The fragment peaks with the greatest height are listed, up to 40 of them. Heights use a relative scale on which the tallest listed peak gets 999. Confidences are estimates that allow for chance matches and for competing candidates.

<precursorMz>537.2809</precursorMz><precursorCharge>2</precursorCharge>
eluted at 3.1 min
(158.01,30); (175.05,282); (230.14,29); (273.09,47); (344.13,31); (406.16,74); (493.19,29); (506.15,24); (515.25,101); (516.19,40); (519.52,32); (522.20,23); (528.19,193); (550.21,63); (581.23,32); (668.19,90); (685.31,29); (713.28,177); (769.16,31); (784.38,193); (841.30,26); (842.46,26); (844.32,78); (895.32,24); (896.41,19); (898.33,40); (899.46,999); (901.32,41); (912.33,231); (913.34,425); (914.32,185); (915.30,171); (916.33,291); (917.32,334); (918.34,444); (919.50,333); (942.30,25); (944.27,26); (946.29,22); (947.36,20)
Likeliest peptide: [iTRAQ8plex]-TSGYADR (prob. 0.99)
Elemental formula: C38[13C]7H72N13[15N]O16
Theoretical neutral mass: 1072.5456 Da
Explained intensity: 44%
Bonds covered: 6 of 6
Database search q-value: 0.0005
Measured neutral mass: 1072.547 Da
Stretches of unproven order: none
Peak annotations:
899.46 → b6
175.05 → y1
784.38 → b5
528.19 → prec-H2O^2
713.28 → b4
668.19 → y6
406.16 → b1
550.21 → b3
273.09 → y2-NH3
581.23 → y5
344.13 → y3-NH3
158.01 → y1-NH3
493.19 → b2
685.31 → a4
506.15 → y4-H2O
522.20 → a3

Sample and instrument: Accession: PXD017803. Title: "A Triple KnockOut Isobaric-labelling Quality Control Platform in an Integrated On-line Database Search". The sample was prepared from Saccharomyces cerevisiae. Digestion enzyme: trypsin. Tandem mass spectra were obtained by CID. Expect fragment mass errors of up to 0.5 m/z.